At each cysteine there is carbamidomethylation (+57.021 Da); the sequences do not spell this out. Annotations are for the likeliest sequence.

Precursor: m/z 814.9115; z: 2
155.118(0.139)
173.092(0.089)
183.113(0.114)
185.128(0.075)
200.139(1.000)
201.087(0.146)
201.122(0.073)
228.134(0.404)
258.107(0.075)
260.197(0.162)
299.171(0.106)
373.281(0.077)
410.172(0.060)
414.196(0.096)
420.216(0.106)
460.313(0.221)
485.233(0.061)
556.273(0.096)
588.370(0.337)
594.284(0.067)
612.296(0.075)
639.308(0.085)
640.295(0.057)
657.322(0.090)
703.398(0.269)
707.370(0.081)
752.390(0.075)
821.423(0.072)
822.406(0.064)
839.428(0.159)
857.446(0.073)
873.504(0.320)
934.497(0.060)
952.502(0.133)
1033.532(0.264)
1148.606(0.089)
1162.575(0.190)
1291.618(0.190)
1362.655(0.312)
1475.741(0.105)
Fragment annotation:
m/z 952.502: y8
m/z 1148.606: y10 +PV
m/z 410.172: b3 +FFD
m/z 934.497: y8-18
m/z 1033.532: y9-18
Peptide call: FFDAPVGMIFTIDR - low
Observed mass: 1627.808 Da
Further peaks fit a co-eluting peptide: NIADAATLSLIAEECGLDGASLLK, charge 3, m/z 815.76; its peaks: b2 228.134, y2 260.197, b3 299.171, y3 373.281, b4 414.196, y4 460.313, b5 485.233, b6 556.273, y6 588.370, b7 657.322, y7 703.398, y9 873.504, y11 1162.575, y12 1291.618, y13 1362.655, y14 1475.741

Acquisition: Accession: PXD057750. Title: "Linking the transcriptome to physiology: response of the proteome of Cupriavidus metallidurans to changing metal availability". The analysed material came from Cupriavidus metallidurans CH34. Experimental condition: medium: Tris-buffered mineral salt medium with sodium gluconate. Proteins were cut into peptides with trypsin. Spectra were recorded on Orbitrap Exploris 480 using HCD fragmentation.